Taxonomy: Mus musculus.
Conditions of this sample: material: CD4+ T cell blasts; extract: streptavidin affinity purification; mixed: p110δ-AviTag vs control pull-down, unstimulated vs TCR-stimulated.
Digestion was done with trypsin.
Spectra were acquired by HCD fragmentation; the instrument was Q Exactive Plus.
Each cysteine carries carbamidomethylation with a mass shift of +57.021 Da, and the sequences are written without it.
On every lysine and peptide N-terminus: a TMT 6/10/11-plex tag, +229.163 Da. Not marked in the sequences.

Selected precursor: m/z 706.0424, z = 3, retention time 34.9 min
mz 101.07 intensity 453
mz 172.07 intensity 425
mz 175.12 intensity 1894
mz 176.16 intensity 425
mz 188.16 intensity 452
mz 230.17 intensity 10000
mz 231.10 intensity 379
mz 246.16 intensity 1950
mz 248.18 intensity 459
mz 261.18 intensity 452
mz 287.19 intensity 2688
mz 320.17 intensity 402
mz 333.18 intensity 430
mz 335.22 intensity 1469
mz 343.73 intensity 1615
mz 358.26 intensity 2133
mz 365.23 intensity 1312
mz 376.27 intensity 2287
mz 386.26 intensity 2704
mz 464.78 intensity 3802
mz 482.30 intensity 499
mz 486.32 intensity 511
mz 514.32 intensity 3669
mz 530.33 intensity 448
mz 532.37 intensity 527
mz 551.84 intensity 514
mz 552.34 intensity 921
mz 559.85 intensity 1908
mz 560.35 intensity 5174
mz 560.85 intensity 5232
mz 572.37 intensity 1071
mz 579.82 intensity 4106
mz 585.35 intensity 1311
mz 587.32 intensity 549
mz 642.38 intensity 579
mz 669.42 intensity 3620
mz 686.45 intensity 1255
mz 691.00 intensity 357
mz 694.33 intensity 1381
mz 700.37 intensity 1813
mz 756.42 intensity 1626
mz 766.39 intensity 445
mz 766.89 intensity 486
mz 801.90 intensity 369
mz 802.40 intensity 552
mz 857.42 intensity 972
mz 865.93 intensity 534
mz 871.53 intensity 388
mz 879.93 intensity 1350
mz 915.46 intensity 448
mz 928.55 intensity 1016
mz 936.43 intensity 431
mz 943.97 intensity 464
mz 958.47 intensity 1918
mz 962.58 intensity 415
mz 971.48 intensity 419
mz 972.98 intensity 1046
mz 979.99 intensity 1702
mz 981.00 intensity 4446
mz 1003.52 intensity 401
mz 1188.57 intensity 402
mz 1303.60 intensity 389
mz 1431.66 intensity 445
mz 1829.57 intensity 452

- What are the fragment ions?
  y1 = 376.27, y2 = 532.37, y4 = 686.45, y4^2 = 343.73, y6 = 871.53, y7 = 928.55, y7^2 = 464.78, y9^2 = 579.82, y13^2 = 766.39, y14^2 = 801.90, y15^2 = 865.93, y16^2 = 915.46, b1 = 287.19, b2 = 386.26, b3 = 514.32, b4 = 585.35, b5 = 642.38, b6 = 756.42, b8 = 958.47, b10 = 1188.57, y3-NH3 = 572.37, y4-NH3 = 669.42, y4-NH3^2 = 335.22, y15-NH3^2 = 857.42, a2 = 358.26, a3 = 486.32, parent-NH3^3 = 700.37, GN internal = 172.07, TE internal = 231.10, immonium Q = 101.07, tag ion = 230.17, y13^2 isotope = 766.89, y14^2 isotope = 802.40

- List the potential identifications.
  #1 GVQAGNSDTEGGQPGRK: 99%

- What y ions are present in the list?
  y1, y2, y4, y6, y7, y9, y13, y14, y15 and y16.